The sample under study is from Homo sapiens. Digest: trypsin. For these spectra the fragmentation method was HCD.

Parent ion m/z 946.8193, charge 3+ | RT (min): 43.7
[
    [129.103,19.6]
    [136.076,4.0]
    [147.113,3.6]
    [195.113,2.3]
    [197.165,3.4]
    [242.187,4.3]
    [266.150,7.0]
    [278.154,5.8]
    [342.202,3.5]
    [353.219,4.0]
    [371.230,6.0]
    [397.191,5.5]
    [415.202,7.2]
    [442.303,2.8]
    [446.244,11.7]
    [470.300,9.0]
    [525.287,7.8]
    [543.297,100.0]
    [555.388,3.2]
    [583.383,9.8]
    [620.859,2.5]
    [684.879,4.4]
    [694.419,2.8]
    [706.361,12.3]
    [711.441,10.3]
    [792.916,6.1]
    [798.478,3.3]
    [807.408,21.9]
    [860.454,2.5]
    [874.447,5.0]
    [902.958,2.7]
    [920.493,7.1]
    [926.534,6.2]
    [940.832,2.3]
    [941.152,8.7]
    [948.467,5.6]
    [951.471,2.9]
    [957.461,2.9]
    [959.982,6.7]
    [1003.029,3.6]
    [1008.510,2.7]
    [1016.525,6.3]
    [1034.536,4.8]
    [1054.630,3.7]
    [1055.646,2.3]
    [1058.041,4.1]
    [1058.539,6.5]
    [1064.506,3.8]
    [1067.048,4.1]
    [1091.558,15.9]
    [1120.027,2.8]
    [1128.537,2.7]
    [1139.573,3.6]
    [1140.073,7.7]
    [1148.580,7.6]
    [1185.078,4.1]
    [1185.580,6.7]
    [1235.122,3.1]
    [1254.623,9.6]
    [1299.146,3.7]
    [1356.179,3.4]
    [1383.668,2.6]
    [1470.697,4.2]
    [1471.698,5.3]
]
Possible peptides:
1. KLEVLQSQKGQESEYGNITYPPAMK - 99%
Calculated mass: 2837.4269 Da
Precursor error: +3.2 ppm
Matched intensity: 87%
Cleavages seen: 20 of 24
Observed mass: 2837.436 Da
Peak annotations: 129.103 y1-H2O, 136.076 Y immonium, 147.113 y1, 195.113 int. PP, 242.187 b2, 266.150 int. PPA, 278.154 y2, 342.202 int. LEV, 353.219 b3-H2O, 371.230 b3, 397.191 int. PPAM, 442.303 a4, 446.244 y4, 470.300 b4, 543.297 y5, 555.388 a5, 583.383 b5, 684.879 b12++, 694.419 b6-NH3, 706.361 y6, 711.441 b6, 792.916 b14++, 798.478 b7, 807.408 y7, 874.447 b15++, 902.958 b16++, 920.493 y8, 926.534 b8, 951.471 b17-NH3++, 959.982 b17++, 1016.525 b18++, 1034.536 y9, 1054.630 b9, 1058.041 b19-H2O++, 1058.539 b19-NH3++, 1064.506 y19++, 1067.048 b19++, 1091.558 y10, 1120.027 y20-NH3++, 1128.537 y20++, 1139.573 b20-H2O++, 1140.073 b20-NH3++, 1148.580 b20++, 1185.078 y21++, 1185.580 y21++ isotope, 1254.623 y11, 1299.146 y23++, 1383.668 y12, 1470.697 y13, 1471.698 y13 isotope